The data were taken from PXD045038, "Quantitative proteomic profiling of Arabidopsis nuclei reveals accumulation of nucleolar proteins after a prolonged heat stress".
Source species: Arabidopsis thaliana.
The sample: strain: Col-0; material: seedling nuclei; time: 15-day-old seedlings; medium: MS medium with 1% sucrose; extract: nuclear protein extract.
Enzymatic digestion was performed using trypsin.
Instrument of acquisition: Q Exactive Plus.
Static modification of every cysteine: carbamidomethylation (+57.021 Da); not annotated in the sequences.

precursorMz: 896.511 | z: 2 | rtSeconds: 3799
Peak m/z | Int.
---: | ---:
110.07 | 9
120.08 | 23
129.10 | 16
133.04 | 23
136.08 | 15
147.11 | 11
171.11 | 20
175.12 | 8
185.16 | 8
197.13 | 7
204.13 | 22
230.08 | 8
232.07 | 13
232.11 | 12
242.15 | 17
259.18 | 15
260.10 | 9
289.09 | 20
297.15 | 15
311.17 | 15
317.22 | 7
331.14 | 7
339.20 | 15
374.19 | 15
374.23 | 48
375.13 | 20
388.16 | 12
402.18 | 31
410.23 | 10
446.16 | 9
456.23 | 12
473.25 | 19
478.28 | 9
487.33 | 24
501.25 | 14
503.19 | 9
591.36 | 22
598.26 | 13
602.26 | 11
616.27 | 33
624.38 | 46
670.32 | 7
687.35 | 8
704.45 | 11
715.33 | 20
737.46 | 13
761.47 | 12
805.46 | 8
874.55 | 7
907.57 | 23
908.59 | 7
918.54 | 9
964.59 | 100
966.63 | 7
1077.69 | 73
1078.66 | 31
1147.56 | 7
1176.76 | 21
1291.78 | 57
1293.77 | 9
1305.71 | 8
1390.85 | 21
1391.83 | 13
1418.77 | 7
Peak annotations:
y1 +K 147.11
y2 +G 204.13
y3 +L 317.22
y4 +G 374.23
y5 +I 487.33
y6 +H 624.38
y7 +I 737.46
y9 +GL 907.57
y10 +G 964.59
y11 +L 1077.69
y12 +V 1176.76
y13 +D 1291.78
y14 +V 1390.85
b2 +LG 171.11
b3 +A 242.15
b4 +C 402.18
b5 +V 501.25
b6 +D 616.27
b7 +V 715.33
b13 1305.71
b14 +I 1418.77
y1-H2O 129.10
b6-H2O 598.26
a4 374.19
a7 687.35
internal AC 232.07
internal CV-CO 232.11
internal CV 260.10
internal GAC 289.09
internal ACV 331.14
internal GACV 388.16
imm H 110.07
imm C(cam) 133.04
Ranking: {"LGACVDVLGGLIHIGLGK": "99%"}
Modified residues: only the fixed ones; Elemental formula: C80H138N22O22S; Bonds covered: 15 of 17; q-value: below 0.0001; Precursor neutral mass: 1791.007 Da